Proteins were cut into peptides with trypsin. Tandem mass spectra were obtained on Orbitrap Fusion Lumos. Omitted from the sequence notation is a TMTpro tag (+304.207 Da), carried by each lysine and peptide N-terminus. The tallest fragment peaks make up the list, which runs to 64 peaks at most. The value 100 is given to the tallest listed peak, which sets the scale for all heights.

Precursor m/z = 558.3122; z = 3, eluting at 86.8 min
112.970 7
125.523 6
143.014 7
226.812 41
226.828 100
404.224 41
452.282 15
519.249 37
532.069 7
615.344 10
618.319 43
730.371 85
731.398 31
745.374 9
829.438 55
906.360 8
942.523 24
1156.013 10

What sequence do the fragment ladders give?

A precursor at m/z 558.3122 with charge 3+ means a neutral mass of 1671.915 Da.

y ladder, starting at 19.018 for water plus a proton, read from the C-terminus:
y(n) 404.224: +385.206 = an unread stretch
y(n) 519.249: +115.025 = D
y(n) 618.319: +99.070 = V
y(n) 731.398: +113.079 = L/I
Interval from the last y ion to the full peptide (MH+): 941.52 = an unread stretch

b-ion series, N-terminus onward, starting at 1.007 (a proton):
b1 452.282: +451.275 = F with the terminal +304.21
b2 615.344: +163.062 = Y
b3 730.371: +115.027 = D
b4 829.438: +99.067 = V
b5 942.523: +113.085 = L/I

Partial sequence: FYDVLLVD(385.206 Da). Each L may be isoleucine.

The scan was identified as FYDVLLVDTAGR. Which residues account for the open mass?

385.206 = TAGR (calculated 385.207)
Total: 1671.916 Da calculated, 1671.915 Da from the precursor.

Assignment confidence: confident
Identified fragments: 730.371 b_3 | 829.438 b_4 | 618.319 y_6 | 404.224 y_4 | 519.249 y_5 | 731.398 y_7 | 942.523 b_5 | 452.282 b_1 | 615.344 b_2